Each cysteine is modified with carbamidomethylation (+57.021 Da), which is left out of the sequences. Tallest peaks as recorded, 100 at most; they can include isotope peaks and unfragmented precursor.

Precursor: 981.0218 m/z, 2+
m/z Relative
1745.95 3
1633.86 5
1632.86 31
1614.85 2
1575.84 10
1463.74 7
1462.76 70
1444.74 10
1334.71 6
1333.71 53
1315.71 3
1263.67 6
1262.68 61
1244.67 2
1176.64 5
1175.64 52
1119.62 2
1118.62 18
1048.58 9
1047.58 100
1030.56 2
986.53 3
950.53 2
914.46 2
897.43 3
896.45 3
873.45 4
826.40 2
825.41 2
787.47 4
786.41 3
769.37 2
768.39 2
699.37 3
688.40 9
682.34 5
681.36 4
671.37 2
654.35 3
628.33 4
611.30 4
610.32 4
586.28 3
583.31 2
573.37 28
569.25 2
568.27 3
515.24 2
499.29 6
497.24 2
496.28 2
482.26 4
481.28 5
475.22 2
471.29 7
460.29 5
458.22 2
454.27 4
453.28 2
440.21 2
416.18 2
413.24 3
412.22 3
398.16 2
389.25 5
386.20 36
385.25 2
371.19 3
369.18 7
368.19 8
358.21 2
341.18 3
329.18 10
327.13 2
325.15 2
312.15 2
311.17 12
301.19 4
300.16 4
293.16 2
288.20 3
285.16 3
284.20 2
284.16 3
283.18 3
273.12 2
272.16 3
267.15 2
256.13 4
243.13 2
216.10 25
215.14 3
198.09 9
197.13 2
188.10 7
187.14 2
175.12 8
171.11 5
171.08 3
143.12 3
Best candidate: NTLGIEASGAPYVDLATLR
Confidence in the match: 0.99
Next best: none
Modified residues: none; Calculated monoisotopic mass: 1960.0266 Da; Precursor error: +1.3 ppm; Bond coverage: 17 of 18; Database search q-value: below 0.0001; Protein match: ABC transporter substrate-binding protein (MLI01_17770, A0A4Y4B843); Residues: 407-425; Precursor neutral mass: 1960.029 Da
Peak labels:
mz,ion
175.12,y1
288.20,y2
389.25,y3
460.29,y4
573.37,y5
688.40,y6
787.47,y7
950.53,y8
1047.58,y9
1118.62,y10
1175.64,y11
1262.68,y12
1333.71,y13
1462.76,y14
1575.84,y15
1632.86,y16
1745.95,y17
216.10,b2
329.18,b3
386.20,b4
499.29,b5
628.33,b6
699.37,b7
786.41,b8
914.46,b10
671.37,y6-NH3
1030.56,y9-NH3
1244.67,y12-H2O
1315.71,y13-H2O
1444.74,y14-H2O
1614.85,y16-H2O
198.09,b2-H2O
311.17,b3-H2O
312.15,b3-NH3
368.19,b4-H2O
369.18,b4-NH3
481.28,b5-H2O
482.26,b5-NH3
610.32,b6-H2O
611.30,b6-NH3
681.36,b7-H2O
682.34,b7-NH3
768.39,b8-H2O
769.37,b8-NH3
825.41,b9-H2O
826.40,b9-NH3
896.45,b10-H2O
897.43,b10-NH3
188.10,a2
301.19,a3
358.21,a4
471.29,a5
143.12,int. LG-CO
171.11,int. LG
187.14,int. TL-CO
197.13,int. TL-H2O
215.14,int. TL
243.13,int. IE
272.16,int. TLG
284.20,int. LGI
300.16,int. GIE
371.19,int. GIEA
385.25,int. TLGI
475.22,int. PYVD
1048.58,y9 isotope
1119.62,y10 isotope
1176.64,y11 isotope
1263.67,y12 isotope
1334.71,y13 isotope
1633.86,y16 isotope

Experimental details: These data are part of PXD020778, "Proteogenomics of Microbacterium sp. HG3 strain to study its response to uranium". The sample comes from Microbacterium sp. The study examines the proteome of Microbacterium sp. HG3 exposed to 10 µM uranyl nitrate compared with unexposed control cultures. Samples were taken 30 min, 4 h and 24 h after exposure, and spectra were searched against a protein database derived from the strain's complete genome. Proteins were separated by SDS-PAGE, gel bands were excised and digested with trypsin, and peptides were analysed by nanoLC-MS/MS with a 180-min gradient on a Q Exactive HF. Digestion enzyme: trypsin. Instrument of acquisition: Q Exactive HF.